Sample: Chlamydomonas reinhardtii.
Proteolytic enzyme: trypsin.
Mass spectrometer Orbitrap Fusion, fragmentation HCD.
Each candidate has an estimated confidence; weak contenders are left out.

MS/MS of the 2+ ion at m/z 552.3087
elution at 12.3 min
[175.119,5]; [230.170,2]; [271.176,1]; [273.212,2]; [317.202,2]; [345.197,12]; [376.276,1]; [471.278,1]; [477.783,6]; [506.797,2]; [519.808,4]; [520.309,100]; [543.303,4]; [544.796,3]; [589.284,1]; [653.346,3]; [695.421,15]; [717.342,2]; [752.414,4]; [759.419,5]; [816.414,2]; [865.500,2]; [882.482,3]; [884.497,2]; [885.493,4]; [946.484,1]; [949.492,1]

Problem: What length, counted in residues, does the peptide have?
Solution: 7 amino acid residues.

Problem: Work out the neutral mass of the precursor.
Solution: By the relation M = (m/z − 1.00728) × 2, M is 1102.603 Da.

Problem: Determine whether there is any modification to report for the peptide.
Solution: Affirmative: a TMT 6/10/11-plex tag on the N-terminus and oxidation on M3.

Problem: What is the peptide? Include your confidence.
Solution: [TMT6plex]-DPM[Oxidation]QVLR
How sure: firm, 99%

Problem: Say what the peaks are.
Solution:
parent-CH4SO^2+ 520.31
y6-CH4SO 695.42
b1 345.20
y6 759.42
y1 175.12
b5-CH4SO 752.41
parent-H2O^2+ 543.30
b4-CH4SO 653.35
b6-CH4SO 865.50
a1 317.20
whole tag 230.17
b5 816.41
b4 717.34
y2-NH3 271.18
b3 589.28

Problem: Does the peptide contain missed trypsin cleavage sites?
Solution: No, none.

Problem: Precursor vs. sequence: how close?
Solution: Theoretical m/z = 552.3077, thus error = +1.9 ppm.

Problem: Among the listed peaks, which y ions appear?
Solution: y1 and y6.

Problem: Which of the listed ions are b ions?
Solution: b1, b3, b4 and b5.